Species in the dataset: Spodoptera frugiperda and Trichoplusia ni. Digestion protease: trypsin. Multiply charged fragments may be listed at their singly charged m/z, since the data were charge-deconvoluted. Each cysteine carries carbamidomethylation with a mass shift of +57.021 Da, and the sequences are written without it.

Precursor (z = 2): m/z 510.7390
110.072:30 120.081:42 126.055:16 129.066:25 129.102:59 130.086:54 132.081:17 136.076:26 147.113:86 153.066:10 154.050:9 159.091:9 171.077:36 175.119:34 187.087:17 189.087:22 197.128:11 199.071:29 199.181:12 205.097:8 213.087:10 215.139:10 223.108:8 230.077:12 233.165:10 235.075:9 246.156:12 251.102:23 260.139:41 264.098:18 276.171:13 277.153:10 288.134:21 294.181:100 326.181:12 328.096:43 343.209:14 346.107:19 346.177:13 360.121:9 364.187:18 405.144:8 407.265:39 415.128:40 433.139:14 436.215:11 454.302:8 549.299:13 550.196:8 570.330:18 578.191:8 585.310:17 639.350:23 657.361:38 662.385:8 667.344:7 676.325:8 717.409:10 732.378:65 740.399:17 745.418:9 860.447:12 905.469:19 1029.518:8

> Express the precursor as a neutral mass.
1019.463 Da; that is (m/z − 1.00728) times 2.

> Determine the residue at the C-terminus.
K = lysine.

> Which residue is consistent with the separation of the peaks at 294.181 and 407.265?
Here the gap is 113.084, a match for leucine or isoleucine (L/I) with its residue mass of 113.084.

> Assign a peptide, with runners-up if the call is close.
ESM(ox)SYLFK (99%)

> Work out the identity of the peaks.
immonium F 120.081
y1-H2O 129.102
y1-NH3 130.086
immonium Y 136.076
y1 147.113
a2 189.087
b2-H2O 199.071
y2-H2O 276.171
y2-NH3 277.153
y2 294.181
b3-H2O 346.107
int. SYL-H2O 346.177
int. SYL 364.187
y3 407.265
b4-H2O 433.139
y4 570.330
y5-H2O 639.350
y5 657.361
y6-CH4SO 740.399

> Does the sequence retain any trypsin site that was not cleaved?
None were missed.

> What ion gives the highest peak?
Assignment for m/z 294.181: y2, i.e. the last 2 residues (FK), charge 1+.

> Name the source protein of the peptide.
SFRICE_005562 (SFRICE_005562, A0A2H1VT34, Spodoptera frugiperda), residues 369 to 376 (not unique: other genes encoding it, 2).